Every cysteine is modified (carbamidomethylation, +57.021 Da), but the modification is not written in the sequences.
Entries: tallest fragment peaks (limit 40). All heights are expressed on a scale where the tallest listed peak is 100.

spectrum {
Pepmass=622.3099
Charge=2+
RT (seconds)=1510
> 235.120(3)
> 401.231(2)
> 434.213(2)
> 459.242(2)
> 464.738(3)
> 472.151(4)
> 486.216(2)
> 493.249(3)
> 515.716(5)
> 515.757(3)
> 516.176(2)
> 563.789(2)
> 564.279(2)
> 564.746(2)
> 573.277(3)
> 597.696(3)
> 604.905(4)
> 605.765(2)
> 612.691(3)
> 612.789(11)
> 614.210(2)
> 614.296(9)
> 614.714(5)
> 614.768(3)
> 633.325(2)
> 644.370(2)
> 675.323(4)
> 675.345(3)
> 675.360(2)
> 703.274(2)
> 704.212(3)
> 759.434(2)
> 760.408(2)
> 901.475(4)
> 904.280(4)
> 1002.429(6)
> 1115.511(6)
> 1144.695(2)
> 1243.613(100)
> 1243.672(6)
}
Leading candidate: KIY(ph)DVEQLR
Match probability: 0.90
Mods: phosphorylation on Y3
Error: +3.4 ppm
Cleavages seen: 3 of 8
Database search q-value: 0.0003
Protein: Ras GTPase-activating-like protein IQGAP3 (IQGAP3, Q86VI3)
Protein positions: 84-92
Protein's organism: Homo sapiens
Order taken from the database: Y3-D4, V5-R9
Ion assignments:
644.370 → y5
1002.429 → y7
1115.511 → y8
1243.613 → precursor

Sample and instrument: Sample from Homo sapiens. Enzyme: trypsin.